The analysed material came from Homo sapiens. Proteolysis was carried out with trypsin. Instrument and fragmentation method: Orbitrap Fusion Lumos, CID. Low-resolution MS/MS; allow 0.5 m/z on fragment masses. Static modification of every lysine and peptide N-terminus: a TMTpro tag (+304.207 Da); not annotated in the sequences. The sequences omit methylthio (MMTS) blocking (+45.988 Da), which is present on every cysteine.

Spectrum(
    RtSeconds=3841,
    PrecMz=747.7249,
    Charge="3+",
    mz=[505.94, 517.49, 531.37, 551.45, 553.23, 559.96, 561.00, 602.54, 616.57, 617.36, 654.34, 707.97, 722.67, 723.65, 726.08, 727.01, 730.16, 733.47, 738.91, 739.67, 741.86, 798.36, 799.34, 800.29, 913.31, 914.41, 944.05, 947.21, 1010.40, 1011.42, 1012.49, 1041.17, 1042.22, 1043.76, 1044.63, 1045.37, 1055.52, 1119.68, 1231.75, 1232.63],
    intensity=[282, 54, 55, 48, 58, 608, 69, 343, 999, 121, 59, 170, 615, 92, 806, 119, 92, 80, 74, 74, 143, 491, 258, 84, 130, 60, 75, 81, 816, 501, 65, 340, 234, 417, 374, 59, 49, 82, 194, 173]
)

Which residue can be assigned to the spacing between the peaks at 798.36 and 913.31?
Spacing 114.95 -> aspartate (D), residue mass 115.03.

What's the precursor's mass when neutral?
Neutral mass: 2240.153 Da; formula: (m/z − 1.00728) × 3.

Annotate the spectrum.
[(505.94, "y10 2+"), (531.37, "b6 2+"), (553.23, "y5"), (559.96, "b7 2+"), (616.57, "b8 2+"), (654.34, "y6"), (722.67, "b10 2+"), (798.36, "y8"), (799.34, "y8 isotope"), (913.31, "y9"), (947.21, "b15 2+"), (1010.40, "y10"), (1011.42, "y10 isotope"), (1231.75, "b8"), (1232.63, "b8 isotope")]

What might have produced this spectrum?
REPLNFGIPDGSTGFSSR (secure)

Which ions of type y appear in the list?
y5, y6, y8, y9 and y10.

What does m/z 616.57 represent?
m/z 616.57 = b8 2+; the first 8 residues (REPLNFGI), charge 2+.